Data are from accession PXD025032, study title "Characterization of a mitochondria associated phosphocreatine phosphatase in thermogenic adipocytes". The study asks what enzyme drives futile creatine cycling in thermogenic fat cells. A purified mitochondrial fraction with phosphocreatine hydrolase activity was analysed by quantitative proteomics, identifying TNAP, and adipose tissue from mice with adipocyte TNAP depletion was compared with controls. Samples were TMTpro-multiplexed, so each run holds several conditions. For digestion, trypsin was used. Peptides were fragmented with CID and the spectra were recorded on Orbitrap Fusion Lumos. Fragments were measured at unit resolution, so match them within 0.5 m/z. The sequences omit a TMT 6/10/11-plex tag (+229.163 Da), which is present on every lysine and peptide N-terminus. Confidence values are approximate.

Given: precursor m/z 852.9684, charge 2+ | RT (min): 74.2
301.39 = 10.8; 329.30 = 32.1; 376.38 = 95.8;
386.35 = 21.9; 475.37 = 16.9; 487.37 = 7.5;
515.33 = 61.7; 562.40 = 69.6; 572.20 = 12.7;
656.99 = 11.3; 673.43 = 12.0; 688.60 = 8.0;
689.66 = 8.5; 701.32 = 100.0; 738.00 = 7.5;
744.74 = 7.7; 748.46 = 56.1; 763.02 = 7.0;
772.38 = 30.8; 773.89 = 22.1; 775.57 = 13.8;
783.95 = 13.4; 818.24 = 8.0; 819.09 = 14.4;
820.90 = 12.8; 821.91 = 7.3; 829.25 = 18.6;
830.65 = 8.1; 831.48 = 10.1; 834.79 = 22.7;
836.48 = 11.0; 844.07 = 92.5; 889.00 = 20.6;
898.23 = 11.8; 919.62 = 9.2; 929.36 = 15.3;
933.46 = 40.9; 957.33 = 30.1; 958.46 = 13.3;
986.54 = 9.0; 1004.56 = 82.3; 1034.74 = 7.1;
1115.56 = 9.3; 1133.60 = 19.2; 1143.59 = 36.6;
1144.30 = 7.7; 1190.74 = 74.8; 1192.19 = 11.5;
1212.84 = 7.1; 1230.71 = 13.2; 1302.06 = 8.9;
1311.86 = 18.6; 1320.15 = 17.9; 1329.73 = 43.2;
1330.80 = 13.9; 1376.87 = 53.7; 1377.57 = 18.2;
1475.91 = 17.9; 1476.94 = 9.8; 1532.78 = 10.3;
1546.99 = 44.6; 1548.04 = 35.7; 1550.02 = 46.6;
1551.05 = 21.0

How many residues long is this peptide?
12 residues long.

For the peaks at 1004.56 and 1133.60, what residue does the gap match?
With a residue mass of 129.04, glutamate (E) matches the gap of 129.04.

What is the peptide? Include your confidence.
VGEGEAGQWSVK [99%]

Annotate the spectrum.
301.39 a1; 329.30 b1; 376.38 y1; 386.35 b2; 475.37 y2; 487.37 a3; 515.33 b3; 562.40 y3; 572.20 b4; 673.43 a5; 701.32 b5; 748.46 y4; 772.38 b6; 844.07 precursor-H2O++; 933.46 y6; 986.54 y7-H2O; 1004.56 y7; 1115.56 a9 or y8-H2O; 1133.60 y8; 1143.59 b9; 1190.74 y9; 1230.71 b10; 1329.73 b11; 1330.80 b11 iso1; 1376.87 y11